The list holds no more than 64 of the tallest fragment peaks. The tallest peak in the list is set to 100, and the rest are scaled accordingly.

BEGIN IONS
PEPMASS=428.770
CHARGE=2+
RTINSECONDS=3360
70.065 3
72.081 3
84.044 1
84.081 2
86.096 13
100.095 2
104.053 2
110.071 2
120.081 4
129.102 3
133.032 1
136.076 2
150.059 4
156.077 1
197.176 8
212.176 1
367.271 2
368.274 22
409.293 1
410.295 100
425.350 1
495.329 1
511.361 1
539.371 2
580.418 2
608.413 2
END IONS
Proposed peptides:
  IGKVLPVM (fairly confident, 90%)
Modified residues: none | Theoretical neutral mass: 855.5252 Da | Explained intensity: 17% | Bonds covered: 3 of 7 | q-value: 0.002 | Protein match: Coiled-coil domain-containing protein 77 (CCDC77, Q9BR77) | Protein's organism: Homo sapiens | Precursor neutral mass: 855.525 Da | Order not shown by the fragments: I1-L5
Fragment annotation: {"imm. P": 70.07, "imm. V": 72.08, "imm. K-NH3": 84.08, "imm. L/I": 86.10, "imm. M": 104.05, "y1": 150.06, "b5": 511.36, "a6": 580.42, "b6": 608.41}

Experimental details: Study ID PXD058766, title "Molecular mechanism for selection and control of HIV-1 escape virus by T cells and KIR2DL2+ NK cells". Species listed for the study: Homo sapiens and Human immunodeficiency virus 1. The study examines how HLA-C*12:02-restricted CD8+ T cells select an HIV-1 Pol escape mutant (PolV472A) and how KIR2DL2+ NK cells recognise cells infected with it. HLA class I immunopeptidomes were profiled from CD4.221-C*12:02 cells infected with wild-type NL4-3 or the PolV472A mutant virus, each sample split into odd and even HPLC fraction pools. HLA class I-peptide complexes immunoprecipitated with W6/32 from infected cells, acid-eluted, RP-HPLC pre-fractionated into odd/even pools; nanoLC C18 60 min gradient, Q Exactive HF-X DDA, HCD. Sample conditions: strain: CD4.221-C*12:02; material: B lymphoblastoid cells; treatment: HIV-1 NL4-3 PolV472A infection; genotype: virus Pol V472A mutant; time: 3 days post infection; extract: HLA class I peptides (W6/32 immunoprecipitation); fraction: even fraction pool. There was no protease digestion in this experiment.